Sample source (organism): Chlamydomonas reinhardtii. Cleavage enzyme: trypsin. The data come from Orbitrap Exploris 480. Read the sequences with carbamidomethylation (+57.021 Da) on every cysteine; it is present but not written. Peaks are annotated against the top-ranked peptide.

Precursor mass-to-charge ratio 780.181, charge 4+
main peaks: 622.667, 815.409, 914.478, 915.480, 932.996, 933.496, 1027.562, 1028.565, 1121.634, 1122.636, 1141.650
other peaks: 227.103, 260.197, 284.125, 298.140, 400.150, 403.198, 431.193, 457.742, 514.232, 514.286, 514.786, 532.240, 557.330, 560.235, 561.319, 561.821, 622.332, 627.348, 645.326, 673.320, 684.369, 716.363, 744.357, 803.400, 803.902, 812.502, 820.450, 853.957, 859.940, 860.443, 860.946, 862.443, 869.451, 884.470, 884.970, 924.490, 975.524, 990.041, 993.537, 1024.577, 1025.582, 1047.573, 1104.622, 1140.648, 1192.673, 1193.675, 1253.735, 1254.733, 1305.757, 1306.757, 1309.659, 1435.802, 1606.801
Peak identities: 1028.565 = b10 isotope; 1122.636 = b11-H2O; 1027.562 = b10; 915.480 = b9 isotope; 914.478 = b9; 1121.634 = y10; 932.996 = y17^2; 1141.650 = b11 isotope; 815.409 = b8; 1140.648 = b11; 560.235 = internal PEGFE; 260.197 = y2; 673.320 = internal PEGFEL; 622.332 = y17^3; 1192.673 = y11; 884.970 = y16^2 isotope; 684.369 = b7; 457.742 = b9^2; 1254.733 = b12 isotope; 557.330 = y5; 924.490 = y17-NH3^2; 812.502 = y7; 990.041 = b19-H2O^2; 431.193 = internal PEGF; 561.821 = b11-H2O^2; 227.103 = internal PE; 1305.757 = y12; 884.470 = y16^2; 1253.735 = b12; 627.348 = b6; 284.125 = b3-NH3; 514.286 = b10^2; 298.140 = internal PAE; 561.319 = y10^2; 1047.573 = b20^2; 1024.577 = y9
Match: KGDLNVGMVLILPEGFELAPPDRVPAEIK
Confidence: 99%
Mods: none; Elemental formula: C142H233N35O41S; Matched intensity: 65%; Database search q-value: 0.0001; Order not fixed by the main ion series: K1-V6, E14-E17, P21-D22, R23-V24, P25-E27, I28-K29